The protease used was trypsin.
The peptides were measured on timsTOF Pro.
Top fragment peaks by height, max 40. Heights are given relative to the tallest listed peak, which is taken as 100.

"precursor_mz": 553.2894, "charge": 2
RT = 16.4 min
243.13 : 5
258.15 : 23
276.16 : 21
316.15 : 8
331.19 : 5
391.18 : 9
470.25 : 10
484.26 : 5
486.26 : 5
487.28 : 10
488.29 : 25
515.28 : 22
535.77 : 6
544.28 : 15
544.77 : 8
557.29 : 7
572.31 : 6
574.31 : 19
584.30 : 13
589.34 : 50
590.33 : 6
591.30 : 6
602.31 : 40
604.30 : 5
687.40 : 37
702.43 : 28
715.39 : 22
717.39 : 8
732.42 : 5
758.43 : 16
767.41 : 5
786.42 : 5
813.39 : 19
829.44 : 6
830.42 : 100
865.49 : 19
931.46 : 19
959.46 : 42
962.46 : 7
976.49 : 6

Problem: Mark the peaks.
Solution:
- y2 +EK, 276.16
- y3 +D, 391.18
- y5 +SL, 591.30
- b5, 515.28
- b5(2+), 258.15
- b6 +S, 602.31
- b7 +L, 715.39
- b8 +D, 830.42
- b9 +E, 959.46
- y4-H2O, 486.26
- y9-H2O, 931.46
- b6-H2O, 584.30
- b8-NH3, 813.39
- a3, 331.19
- a5, 487.28
- a6, 574.31
- a7, 687.40
- precursor-H2O(2+), 544.28
- precursor-NH3(2+), 544.77
- SLD internal, 316.15

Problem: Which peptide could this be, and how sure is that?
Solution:
#1 RAMGVSLDEK | 99%

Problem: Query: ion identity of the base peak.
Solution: Peak at m/z 830.42, assigned b8: the first 8 residues (RAMGVSLD), charge 1+.

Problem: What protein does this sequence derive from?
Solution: Histidine kinase/HSP90-like ATPase domain-containing protein (EDS130_LOCUS9389, A0A813Z1U4, Adineta ricciae), residues 760 to 769 (shared; other genes: 12).